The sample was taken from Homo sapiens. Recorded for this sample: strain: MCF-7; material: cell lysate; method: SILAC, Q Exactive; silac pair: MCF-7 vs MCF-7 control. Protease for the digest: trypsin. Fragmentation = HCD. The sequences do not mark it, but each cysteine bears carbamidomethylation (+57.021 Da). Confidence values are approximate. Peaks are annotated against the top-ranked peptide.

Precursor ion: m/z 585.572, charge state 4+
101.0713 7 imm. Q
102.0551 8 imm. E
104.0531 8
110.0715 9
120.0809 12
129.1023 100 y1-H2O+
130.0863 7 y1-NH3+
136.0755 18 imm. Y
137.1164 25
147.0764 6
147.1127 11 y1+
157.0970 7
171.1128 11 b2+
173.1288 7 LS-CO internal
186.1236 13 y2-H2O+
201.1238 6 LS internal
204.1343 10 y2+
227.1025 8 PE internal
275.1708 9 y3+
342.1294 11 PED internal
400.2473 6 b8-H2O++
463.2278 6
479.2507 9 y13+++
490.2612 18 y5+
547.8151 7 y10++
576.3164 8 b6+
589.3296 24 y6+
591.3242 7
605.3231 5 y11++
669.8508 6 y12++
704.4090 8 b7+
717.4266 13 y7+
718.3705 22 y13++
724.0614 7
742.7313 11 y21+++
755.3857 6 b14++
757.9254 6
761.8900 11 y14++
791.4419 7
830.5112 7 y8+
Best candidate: LGGKGYKLSPEDYTLKVSQAGK, probability 0.99
PTMs: none | Elemental formula: C105H171N27O33 | Intensity explained: 79% | Organism: Homo sapiens | Order not fixed by the main ion series: G3-Y6, Y13-T14, S18-Q19